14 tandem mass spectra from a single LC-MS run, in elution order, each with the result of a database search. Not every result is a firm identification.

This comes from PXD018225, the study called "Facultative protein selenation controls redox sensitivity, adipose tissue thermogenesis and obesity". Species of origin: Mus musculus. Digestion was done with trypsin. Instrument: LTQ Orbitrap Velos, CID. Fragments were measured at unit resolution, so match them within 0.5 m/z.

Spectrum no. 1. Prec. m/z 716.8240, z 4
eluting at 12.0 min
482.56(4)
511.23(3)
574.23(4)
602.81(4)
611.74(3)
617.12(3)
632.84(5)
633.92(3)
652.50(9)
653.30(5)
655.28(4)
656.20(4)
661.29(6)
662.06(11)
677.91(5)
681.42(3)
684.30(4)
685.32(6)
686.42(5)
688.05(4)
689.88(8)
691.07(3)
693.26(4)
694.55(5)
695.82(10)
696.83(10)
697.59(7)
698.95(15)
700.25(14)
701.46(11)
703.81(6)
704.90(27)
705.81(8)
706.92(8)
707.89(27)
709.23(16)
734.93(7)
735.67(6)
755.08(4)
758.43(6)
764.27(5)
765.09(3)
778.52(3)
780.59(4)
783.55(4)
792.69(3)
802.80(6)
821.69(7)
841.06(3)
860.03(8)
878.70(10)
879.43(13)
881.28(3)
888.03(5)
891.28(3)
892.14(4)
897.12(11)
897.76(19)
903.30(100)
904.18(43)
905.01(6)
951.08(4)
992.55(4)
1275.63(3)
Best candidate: not identified

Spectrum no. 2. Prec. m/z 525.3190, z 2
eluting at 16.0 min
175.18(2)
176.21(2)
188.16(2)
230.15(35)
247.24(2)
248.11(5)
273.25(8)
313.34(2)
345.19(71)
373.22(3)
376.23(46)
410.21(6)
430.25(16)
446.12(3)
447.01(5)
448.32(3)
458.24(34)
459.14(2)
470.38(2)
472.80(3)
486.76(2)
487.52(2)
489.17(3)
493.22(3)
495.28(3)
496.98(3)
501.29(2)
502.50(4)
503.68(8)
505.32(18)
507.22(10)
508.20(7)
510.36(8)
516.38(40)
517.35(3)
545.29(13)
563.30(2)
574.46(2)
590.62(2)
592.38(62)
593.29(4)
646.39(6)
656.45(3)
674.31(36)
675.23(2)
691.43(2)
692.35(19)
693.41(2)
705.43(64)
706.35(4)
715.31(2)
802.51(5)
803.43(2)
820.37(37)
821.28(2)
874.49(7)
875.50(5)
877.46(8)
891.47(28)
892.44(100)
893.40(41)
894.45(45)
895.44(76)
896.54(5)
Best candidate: unassigned

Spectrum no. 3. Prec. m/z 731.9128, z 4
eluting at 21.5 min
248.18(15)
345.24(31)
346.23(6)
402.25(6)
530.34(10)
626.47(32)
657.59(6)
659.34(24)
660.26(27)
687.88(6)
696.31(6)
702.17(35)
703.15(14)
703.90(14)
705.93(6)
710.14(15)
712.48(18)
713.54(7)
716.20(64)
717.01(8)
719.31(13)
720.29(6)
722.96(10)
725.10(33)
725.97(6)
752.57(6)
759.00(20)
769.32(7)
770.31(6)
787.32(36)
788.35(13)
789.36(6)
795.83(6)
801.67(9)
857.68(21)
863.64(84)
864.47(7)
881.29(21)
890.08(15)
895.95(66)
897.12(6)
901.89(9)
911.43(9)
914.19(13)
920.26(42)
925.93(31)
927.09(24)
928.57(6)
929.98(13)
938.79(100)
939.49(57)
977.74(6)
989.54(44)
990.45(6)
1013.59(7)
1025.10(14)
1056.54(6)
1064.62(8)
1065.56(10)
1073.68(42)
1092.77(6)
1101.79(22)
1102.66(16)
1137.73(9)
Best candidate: no reliable match

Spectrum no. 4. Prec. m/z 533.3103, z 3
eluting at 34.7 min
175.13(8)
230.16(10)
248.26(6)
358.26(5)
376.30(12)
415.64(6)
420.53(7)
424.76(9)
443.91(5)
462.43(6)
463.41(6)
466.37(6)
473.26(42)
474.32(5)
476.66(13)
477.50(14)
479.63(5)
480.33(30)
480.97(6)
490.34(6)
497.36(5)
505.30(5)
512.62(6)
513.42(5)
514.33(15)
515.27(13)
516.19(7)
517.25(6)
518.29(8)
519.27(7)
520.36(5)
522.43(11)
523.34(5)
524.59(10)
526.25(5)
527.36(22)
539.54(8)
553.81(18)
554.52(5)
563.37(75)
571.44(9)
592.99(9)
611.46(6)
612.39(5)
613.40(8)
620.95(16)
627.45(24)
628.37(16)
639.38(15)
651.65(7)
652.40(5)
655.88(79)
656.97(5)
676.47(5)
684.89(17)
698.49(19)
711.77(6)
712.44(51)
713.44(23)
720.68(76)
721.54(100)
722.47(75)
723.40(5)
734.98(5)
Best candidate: [TMT6plex]-QDK[TMT6plex]EFFGLR (confidence 95%)
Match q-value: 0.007; Protein match: E3 ubiquitin-protein ligase RNF213 (Rnf213, E9Q555)
Fragment annotation:
175.13,y1
358.26,b1
473.26,b2
474.32,b2 isotope
480.33,b4^2+
527.36,p-18^3+
553.81,b5^2+
563.37,y7^2+
620.95,y8^2+
627.45,b6^2+
639.38,y5
655.88,b7^2+
712.44,b8^2+

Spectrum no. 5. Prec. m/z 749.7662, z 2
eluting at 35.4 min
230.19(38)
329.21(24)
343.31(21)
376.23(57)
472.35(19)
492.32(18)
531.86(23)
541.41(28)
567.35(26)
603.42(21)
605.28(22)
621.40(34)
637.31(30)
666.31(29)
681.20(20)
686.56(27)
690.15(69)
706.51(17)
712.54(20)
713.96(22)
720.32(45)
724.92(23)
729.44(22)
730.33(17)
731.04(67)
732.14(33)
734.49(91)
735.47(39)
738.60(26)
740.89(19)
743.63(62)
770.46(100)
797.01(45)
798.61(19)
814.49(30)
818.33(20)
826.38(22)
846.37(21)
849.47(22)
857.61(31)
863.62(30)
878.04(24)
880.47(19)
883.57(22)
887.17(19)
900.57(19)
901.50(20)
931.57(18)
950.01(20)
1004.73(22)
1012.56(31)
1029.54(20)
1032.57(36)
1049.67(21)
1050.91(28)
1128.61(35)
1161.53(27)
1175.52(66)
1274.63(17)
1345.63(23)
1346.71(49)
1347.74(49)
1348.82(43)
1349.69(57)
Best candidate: unknown

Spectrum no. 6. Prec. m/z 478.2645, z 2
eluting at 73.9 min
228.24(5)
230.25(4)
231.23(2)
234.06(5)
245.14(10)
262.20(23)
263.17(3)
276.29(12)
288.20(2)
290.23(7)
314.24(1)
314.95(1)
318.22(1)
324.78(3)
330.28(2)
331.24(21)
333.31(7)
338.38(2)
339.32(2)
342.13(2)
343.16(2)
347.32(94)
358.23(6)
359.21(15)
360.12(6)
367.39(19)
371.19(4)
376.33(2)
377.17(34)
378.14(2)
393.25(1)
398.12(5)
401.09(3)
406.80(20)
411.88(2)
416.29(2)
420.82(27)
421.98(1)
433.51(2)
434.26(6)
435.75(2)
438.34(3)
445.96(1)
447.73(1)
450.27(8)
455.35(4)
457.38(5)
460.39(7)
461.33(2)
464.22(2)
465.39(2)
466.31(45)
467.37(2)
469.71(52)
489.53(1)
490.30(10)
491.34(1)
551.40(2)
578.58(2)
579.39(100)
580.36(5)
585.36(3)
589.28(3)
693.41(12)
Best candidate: unidentified

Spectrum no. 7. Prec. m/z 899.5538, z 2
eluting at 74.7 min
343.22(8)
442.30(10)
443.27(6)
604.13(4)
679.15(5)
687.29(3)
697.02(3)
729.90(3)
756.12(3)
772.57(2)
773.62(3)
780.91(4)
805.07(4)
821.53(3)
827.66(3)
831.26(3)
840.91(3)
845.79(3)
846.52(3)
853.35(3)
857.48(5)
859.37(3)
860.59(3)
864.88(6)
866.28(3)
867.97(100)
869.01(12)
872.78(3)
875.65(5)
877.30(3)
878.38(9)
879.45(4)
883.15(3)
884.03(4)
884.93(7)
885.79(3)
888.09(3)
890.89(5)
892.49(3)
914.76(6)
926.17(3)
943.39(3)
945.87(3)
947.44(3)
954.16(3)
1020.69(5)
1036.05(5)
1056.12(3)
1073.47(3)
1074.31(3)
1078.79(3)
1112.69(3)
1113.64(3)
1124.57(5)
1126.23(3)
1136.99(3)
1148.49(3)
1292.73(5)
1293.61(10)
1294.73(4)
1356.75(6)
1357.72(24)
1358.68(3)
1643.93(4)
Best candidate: no reliable match

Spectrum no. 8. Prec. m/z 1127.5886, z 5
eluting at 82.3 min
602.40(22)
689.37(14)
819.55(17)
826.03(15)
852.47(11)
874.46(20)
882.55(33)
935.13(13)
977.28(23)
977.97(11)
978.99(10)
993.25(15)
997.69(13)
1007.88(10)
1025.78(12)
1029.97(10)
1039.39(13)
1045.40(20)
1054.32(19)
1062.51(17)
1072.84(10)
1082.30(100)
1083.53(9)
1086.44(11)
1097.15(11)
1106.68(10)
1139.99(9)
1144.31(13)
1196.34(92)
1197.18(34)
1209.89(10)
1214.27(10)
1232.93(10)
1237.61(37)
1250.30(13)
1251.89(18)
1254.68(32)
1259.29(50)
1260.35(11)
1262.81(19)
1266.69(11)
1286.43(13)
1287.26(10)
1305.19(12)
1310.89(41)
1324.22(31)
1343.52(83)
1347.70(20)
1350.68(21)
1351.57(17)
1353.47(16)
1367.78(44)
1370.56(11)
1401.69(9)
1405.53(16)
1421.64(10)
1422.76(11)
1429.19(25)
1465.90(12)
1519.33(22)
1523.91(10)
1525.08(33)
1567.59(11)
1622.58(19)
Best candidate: no reliable match

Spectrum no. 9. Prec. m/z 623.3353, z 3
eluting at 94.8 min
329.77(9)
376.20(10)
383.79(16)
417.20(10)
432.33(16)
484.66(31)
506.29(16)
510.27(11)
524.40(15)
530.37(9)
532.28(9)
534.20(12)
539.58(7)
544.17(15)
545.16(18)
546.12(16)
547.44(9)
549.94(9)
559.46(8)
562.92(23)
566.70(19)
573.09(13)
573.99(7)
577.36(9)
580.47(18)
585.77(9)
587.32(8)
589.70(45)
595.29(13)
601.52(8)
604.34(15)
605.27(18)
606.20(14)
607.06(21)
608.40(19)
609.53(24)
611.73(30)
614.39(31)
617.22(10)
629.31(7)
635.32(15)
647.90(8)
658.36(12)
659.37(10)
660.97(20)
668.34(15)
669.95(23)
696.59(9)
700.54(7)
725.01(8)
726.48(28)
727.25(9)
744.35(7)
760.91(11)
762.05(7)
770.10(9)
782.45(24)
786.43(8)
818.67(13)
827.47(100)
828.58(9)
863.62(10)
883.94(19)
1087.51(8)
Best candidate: no reliable match

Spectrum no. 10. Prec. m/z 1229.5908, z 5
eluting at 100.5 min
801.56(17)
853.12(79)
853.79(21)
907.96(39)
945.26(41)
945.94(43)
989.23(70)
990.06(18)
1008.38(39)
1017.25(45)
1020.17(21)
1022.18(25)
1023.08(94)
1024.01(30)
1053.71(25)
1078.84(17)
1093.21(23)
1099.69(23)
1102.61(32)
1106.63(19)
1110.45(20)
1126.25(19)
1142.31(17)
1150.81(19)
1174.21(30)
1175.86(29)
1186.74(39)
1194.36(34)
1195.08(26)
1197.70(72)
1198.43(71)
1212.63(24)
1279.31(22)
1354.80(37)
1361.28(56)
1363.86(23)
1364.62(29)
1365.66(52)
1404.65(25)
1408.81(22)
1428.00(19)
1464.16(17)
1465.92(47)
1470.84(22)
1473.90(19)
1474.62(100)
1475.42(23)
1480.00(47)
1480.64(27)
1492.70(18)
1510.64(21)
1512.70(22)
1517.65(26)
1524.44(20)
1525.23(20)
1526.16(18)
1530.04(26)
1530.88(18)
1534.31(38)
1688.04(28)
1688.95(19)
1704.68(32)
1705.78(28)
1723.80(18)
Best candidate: no reliable match

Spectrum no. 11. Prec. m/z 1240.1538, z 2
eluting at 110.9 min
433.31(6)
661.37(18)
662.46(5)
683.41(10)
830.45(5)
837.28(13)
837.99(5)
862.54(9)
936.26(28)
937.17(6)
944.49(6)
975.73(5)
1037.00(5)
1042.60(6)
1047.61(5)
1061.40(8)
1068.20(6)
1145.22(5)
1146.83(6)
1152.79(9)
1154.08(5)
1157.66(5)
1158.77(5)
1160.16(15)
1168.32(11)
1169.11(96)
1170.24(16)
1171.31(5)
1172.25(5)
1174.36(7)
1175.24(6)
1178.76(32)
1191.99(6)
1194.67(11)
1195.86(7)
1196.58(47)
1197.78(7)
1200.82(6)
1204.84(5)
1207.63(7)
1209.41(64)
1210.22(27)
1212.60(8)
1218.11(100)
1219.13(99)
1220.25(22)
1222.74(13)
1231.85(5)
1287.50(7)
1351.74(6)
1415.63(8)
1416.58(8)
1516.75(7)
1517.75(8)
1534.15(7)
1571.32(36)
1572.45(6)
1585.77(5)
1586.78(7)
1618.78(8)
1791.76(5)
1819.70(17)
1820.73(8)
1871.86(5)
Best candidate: unidentified

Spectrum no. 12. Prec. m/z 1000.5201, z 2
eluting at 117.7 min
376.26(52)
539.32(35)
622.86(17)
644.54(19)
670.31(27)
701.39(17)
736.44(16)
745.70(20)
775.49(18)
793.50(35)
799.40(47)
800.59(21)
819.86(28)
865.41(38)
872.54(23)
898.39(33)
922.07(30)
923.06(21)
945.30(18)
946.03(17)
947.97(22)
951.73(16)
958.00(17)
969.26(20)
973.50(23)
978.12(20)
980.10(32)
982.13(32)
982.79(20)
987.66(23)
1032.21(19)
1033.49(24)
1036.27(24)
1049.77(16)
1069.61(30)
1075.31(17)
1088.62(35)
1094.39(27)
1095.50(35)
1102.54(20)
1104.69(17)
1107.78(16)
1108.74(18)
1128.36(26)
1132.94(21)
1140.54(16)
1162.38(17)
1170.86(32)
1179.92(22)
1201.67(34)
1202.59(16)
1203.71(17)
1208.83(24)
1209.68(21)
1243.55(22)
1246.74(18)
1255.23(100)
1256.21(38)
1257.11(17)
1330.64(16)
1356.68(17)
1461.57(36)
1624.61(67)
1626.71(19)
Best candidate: no reliable match

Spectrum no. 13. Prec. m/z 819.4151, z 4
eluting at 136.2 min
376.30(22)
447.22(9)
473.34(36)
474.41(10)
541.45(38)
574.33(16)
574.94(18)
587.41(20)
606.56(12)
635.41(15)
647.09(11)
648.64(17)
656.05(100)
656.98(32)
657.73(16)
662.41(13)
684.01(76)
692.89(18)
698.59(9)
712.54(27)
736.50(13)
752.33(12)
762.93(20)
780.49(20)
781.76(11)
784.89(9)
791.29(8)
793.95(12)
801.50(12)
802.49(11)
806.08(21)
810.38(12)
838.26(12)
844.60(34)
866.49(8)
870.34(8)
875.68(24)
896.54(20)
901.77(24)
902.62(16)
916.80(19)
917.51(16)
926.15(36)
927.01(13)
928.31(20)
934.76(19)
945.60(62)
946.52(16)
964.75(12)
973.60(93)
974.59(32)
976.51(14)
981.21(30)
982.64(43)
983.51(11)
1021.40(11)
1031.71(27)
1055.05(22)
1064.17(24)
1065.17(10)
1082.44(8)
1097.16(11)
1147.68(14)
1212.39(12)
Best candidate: no peptide assigned

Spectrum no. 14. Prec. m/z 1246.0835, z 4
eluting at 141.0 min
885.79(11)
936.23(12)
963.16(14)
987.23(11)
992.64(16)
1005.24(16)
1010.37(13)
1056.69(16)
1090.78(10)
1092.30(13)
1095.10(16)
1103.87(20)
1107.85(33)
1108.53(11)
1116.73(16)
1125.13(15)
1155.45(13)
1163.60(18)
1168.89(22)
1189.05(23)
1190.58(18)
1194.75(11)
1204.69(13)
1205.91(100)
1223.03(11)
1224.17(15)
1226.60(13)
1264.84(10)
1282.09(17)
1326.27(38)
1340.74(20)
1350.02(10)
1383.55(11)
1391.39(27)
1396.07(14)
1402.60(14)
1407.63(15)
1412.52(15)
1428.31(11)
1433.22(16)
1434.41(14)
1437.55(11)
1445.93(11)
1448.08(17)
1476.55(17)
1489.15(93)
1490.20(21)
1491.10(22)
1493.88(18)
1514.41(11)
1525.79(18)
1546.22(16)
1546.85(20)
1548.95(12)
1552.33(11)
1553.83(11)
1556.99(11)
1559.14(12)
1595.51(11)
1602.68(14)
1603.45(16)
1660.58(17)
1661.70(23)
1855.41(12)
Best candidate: unidentified